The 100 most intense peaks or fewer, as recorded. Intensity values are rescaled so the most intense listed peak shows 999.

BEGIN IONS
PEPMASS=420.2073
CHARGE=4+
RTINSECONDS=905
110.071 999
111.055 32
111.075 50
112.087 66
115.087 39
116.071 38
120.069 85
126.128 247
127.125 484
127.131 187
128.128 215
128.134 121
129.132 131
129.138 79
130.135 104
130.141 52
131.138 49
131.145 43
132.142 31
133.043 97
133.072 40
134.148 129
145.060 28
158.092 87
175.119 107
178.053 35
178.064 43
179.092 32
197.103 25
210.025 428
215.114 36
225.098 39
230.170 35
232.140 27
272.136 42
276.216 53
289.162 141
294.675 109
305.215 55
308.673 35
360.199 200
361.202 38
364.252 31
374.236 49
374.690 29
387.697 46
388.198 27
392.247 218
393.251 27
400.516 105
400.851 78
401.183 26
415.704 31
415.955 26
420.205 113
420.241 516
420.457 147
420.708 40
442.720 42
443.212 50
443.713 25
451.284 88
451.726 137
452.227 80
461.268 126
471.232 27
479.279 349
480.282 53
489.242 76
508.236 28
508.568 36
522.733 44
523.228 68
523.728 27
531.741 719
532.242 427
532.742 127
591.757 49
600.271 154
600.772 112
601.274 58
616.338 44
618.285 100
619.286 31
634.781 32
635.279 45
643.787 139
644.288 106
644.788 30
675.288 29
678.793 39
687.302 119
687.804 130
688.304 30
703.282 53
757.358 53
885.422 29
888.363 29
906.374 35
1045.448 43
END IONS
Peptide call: (+304.21)-SSHC(+57.02)QREEAGGR (confidence 99%)
Modified residues: a TMTpro tag on the N-terminus and carbamidomethylation on C4 | Monoisotopic mass: 1676.7974 Da | Precursor error: +1.6 ppm | Intensity explained: 80% | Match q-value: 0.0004 | Protein match: Insulin receptor (Insr, P15208) | Observed mass: 1676.800 Da | Order taken from the database: none
Matched peaks: imm(H) = 110.071 | imm(H) iso1 = 111.075 | imm(R-NH3) = 112.087 | reporter = 126.128 | reporter = 127.125 | reporter = 127.131 | reporter = 128.128 | reporter = 128.134 | reporter = 129.132 | reporter = 129.138 | reporter = 130.135 | reporter = 130.141 | reporter = 131.138 | reporter = 131.145 | reporter = 132.142 | imm(C(cam)) = 133.043 | reporter = 134.148 | y1-NH3 = 158.092 | y1 = 175.119 | internal-SH-CO = 197.103 | y2-NH3 = 215.114 | internal-SH = 225.098 | y2 = 232.140 | y3-NH3 = 272.136 | y3 = 289.162 | cleaved tag = 305.215 | b3++ = 308.673 | y4 = 360.199 | y4 iso1 = 361.202 | a1 = 364.252 | y7++ = 387.697 | y7++ iso1 = 388.198 | b1 = 392.247 | b1 iso1 = 393.251 | y10+++ = 400.516 | y10+++ iso1 = 400.851 | y10+++ iso2 = 401.183 | parent-H2O++++ = 415.704 | parent-NH3++++ = 415.955 | parent++++ = 420.205 | parent++++ iso1 = 420.457 | parent++++ iso2 = 420.708 | y8-H2O++ = 442.720 | y8-NH3++ = 443.212 | y8-NH3++ iso1 = 443.713 | a2 = 451.284 | y8++ = 451.726 | y8++ iso1 = 452.227 | b2-H2O = 461.268 | y5-H2O = 471.232 | b2 = 479.279 | b2 iso1 = 480.282 | y5 = 489.242 | y9-H2O++ = 522.733 | y9-NH3++ = 523.228 | y9-NH3++ iso1 = 523.728 | y9++ = 531.741 | y9++ iso1 = 532.242 | y9++ iso2 = 532.742 | y10-NH3++ = 591.757 | y10++ = 600.271 | y10++ iso1 = 600.772 | y10++ iso2 = 601.274 | b3 = 616.338 | y6 = 618.285 | y6 iso1 = 619.286 | y11-H2O++ = 634.781 | y11-NH3++ = 635.279 | y11++ = 643.787 | y11++ iso1 = 644.288 | y11++ iso2 = 644.788 | y7-NH3 = 757.358 | y8-NH3 = 885.422 | y9-NH3 = 1045.448

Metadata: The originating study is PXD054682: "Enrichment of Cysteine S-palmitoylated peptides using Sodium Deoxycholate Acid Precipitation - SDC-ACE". Organisms in this study: Acyrthosiphon pisum and Mus musculus. Carbonate membrane enrichment, NEM blocking of free cysteines, Lys-C/trypsin digestion, TMTpro labelling, SDC acid precipitation, DTT de-palmitoylation and iodoacetamide alkylation, high-pH RP fractionation into 20 fractions; nanoLC C18, Orbitrap Exploris 480, HCD. Sample details: material: tissue membrane protein fraction (pooled TMT mix of six tissues); tmt channels: kidney, heart, brain, liver, brown adipose tissue, white adipose tissue (2 replicates each), tissue mixture; extract: SDC-ACE enriched de-palmitoylated peptides; method: TMTpro labelling, high pH RP fractionation, Orbitrap Exploris 480, HCD; fraction: high pH fraction 04. Cleavage enzyme: trypsin. Peptides were fragmented with HCD.